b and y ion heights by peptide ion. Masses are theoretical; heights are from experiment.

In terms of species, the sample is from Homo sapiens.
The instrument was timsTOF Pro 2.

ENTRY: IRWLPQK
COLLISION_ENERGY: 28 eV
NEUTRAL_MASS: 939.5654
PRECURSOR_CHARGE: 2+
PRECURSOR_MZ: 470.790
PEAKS
270.192 ... 395 = b2+
275.171 ... 250 = y2+
372.224 ... 297 = y3+
456.272 ... 279 = b3+
485.308 ... 53 = y4+
569.356 ... 1000 = b4+
666.409 ... 176 = b5+
671.388 ... 224 = y5+
794.467 ... 532 = b6+
827.489 ... 405 = y6+
END

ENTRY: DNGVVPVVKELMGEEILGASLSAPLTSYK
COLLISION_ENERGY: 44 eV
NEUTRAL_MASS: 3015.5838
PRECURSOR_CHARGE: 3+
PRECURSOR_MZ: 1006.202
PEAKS
287.099 ... 287 = b3+
386.167 ... 551 = b4+
397.208 ... 236 = y3+
485.235 ... 537 = b5+
533.793 ... 583 = y10++
611.340 ... 204 = y5+
641.347 ... 361 = b12++
654.364 ... 472 = y13++
708.393 ... 754 = y6+
734.379 ... 477 = b14++
779.430 ... 222 = y7+
780.425 ... 287 = b8+
798.901 ... 597 = b15++
855.443 ... 486 = b16++
866.462 ... 639 = y8+
868.459 ... 292 = y17++
911.985 ... 333 = b17++
940.495 ... 463 = b18++
976.014 ... 449 = b19++
979.546 ... 329 = y9+
1019.530 ... 718 = b20++
1055.043 ... 657 = y20++
1066.578 ... 255 = y10+
1119.090 ... 398 = y21++
1119.588 ... 42 = b22++
1137.615 ... 111 = y11+
1150.647 ... 218 = b11+
1194.636 ... 384 = y12+
1266.685 ... 1000 = y24++
1281.687 ... 315 = b12+
1307.721 ... 102 = y13+
1316.219 ... 204 = y25++
1338.709 ... 324 = b13+
1467.751 ... 107 = b14+
END

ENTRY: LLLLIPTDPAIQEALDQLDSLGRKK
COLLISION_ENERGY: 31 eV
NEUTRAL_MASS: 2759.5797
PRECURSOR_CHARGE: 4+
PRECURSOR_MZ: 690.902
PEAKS
227.175 ... 183 = b2+
301.211 ... 396 = y5++
340.259 ... 355 = b3+
453.344 ... 430 = b4+
488.330 ... 178 = y4+
522.812 ... 765 = y9++
566.428 ... 507 = b5+
580.325 ... 364 = y10++
636.867 ... 269 = y11++
672.386 ... 396 = y12++
688.446 ... 212 = y6+
736.907 ... 490 = y13++
800.936 ... 499 = y14++
803.473 ... 221 = y7+
857.478 ... 169 = y15++
879.555 ... 215 = b8+
892.997 ... 384 = y16++
916.557 ... 120 = y8+
941.523 ... 1000 = y17++
999.037 ... 330 = y18++
1044.616 ... 278 = y9+
1047.645 ... 183 = b10+
1049.561 ... 266 = y19++
1098.087 ... 195 = y20++
1154.629 ... 338 = y21++
1159.643 ... 140 = y10+
1160.729 ... 298 = b11+
1272.727 ... 155 = y11+
END

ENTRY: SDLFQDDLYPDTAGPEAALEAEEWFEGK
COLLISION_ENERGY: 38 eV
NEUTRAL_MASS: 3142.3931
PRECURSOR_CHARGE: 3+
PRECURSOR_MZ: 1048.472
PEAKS
204.134 ... 254 = y2+
316.150 ... 375 = b3+
333.177 ... 867 = y3+
463.219 ... 456 = b4+
480.245 ... 391 = y4+
562.748 ... 500 = y9++
591.277 ... 81 = b5+
654.809 ... 464 = y11++
666.325 ... 97 = y5+
690.328 ... 496 = y12++
706.304 ... 298 = b6+
795.367 ... 395 = y6+
803.375 ... 343 = y14++
821.331 ... 226 = b7+
831.886 ... 427 = y15++
917.928 ... 351 = y17++
924.410 ... 367 = y7+
934.415 ... 750 = b8+
975.442 ... 427 = y18++
995.447 ... 407 = y8+
1023.968 ... 834 = y19++
1097.479 ... 1000 = b9+
1105.500 ... 351 = y20++
1124.490 ... 314 = y9+
1162.042 ... 234 = y21++
1194.531 ... 214 = b10+
1237.573 ... 327 = y10+
1308.611 ... 363 = y11+
1309.558 ... 185 = b11+
1341.098 ... 363 = y24++
1379.648 ... 129 = y12+
1410.606 ... 391 = b12+
1481.643 ... 286 = b13+
1538.665 ... 117 = b14+
1662.765 ... 214 = y15+
END

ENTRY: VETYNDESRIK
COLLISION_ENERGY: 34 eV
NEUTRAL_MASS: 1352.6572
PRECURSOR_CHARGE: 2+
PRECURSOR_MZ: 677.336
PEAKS
229.118 ... 742 = b2+
330.166 ... 855 = b3+
493.229 ... 855 = b4+
503.330 ... 1000 = y4+
632.373 ... 564 = y5+
747.400 ... 500 = y6+
861.442 ... 758 = y7+
1024.506 ... 500 = y8+
1094.475 ... 621 = b9+
1125.553 ... 411 = y9+
1207.559 ... 411 = b10+
END

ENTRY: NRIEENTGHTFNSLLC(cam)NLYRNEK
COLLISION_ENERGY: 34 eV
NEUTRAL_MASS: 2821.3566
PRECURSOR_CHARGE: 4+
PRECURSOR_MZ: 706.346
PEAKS
526.249 ... 973 = b9++
546.299 ... 639 = y4+
548.764 ... 579 = y8++
642.321 ... 645 = b5+
661.848 ... 443 = y10++
705.364 ... 1000 = y11++
707.329 ... 415 = b12++
709.363 ... 590 = y5+
750.845 ... 798 = b13++
756.363 ... 530 = b6+
762.385 ... 563 = y12++
807.387 ... 694 = b14++
835.920 ... 590 = y13++
857.411 ... 503 = b7+
863.929 ... 486 = b15++
886.443 ... 475 = y14++
914.433 ... 229 = b8+
936.490 ... 208 = y7+
983.484 ... 574 = y16++
1000.966 ... 273 = b17++
1051.492 ... 339 = b9+
1057.508 ... 503 = b18++
1096.520 ... 328 = y8+
1209.604 ... 246 = y9+
END

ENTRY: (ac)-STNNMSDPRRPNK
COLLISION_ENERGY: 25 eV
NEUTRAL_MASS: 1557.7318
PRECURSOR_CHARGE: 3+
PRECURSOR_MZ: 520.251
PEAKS
358.208 ... 243 = y3+
384.235 ... 462 = y6++
485.265 ... 518 = y8++
550.785 ... 423 = y9++
590.224 ... 315 = b5+
607.807 ... 1000 = y10++
664.828 ... 397 = y11++
706.820 ... 384 = b12++
715.352 ... 384 = y12++
767.464 ... 325 = y6+
END

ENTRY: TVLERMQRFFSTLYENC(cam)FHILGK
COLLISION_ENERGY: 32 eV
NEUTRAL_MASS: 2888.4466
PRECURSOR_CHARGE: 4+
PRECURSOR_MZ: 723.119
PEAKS
204.134 ... 615 = y2+
317.218 ... 482 = y3+
430.302 ... 284 = y4+
437.734 ... 519 = y7++
494.755 ... 532 = y8++
507.779 ... 743 = b8++
559.277 ... 174 = y9++
567.361 ... 413 = y5+
581.313 ... 693 = b9++
697.350 ... 1000 = y11++
698.364 ... 344 = b11++
714.430 ... 138 = y6+
730.392 ... 353 = b6+
748.888 ... 449 = b12++
805.430 ... 509 = b13++
874.460 ... 362 = y7+
886.961 ... 803 = b14++
951.483 ... 385 = b15++
988.503 ... 261 = y8+
1008.504 ... 284 = b16++
1088.519 ... 367 = b17++
1117.546 ... 385 = y9+
END